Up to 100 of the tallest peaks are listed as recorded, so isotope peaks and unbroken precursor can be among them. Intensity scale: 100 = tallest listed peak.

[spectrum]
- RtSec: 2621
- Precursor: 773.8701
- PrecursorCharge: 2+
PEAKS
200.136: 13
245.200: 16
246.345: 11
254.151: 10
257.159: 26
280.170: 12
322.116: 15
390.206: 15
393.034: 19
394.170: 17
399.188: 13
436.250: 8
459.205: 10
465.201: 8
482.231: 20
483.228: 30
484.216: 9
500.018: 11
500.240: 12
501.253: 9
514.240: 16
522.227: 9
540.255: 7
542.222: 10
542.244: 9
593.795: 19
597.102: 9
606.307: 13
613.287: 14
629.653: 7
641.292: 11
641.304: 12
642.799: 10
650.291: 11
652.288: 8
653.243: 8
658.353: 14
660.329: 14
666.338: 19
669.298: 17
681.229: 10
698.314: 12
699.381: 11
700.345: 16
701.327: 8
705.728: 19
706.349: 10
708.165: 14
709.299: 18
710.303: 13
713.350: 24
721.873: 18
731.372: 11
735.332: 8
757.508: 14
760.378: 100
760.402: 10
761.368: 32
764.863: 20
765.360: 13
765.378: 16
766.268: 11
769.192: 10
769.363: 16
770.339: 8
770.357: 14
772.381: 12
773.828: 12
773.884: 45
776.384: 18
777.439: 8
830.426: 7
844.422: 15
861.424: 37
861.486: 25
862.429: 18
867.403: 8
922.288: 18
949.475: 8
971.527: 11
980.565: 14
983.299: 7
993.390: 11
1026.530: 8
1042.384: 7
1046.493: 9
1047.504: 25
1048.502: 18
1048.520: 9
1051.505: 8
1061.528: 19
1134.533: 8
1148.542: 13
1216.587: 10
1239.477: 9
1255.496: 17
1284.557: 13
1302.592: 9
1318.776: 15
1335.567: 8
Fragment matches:
390.206,y3
760.378,y6
861.424,y7
1047.504,y8
1148.542,y9
399.188,b4
500.240,b5
1302.592,y11-NH3
482.231,b5-H2O
483.228,b5-NH3
669.298,b6-NH3
769.363,b7-H2O
770.339,b7-NH3
867.403,b8-NH3
200.136,a2
257.159,a3
764.863,precursor-H2O 2+
765.360,precursor-H2O 2+ M+1
862.429,y7 M+1
1048.502,y8 M+1
Shortlist:
  (+57.02)-GLGNTWTPIC(+57.02)NTR, 0.70

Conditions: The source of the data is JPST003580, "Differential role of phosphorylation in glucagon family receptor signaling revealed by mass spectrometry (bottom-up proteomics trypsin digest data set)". Organism: Homo sapiens. The study asks which C-terminal tail residues of glucagon-family class B1 GPCRs (GCGR, GIPR, GLP-1R) become phosphorylated after agonist stimulation. In this bottom-up dataset, HEK293-derived cells transiently expressing FLAG-tagged GCGR or GIPR were stimulated for 10 min with 1 µM native peptide agonist or DMSO vehicle. In a further GCGR experiment, cells were treated with a biotinylated agonist or antagonist and the receptor was enriched on streptavidin. Receptors were immunoprecipitated or enriched and digested with trypsin for phosphopeptide quantification. Sample details: strain: FreeStyle 293-F; material: cells; treatment: vehicle (DMSO); time: 10 min. Proteins were digested with trypsin.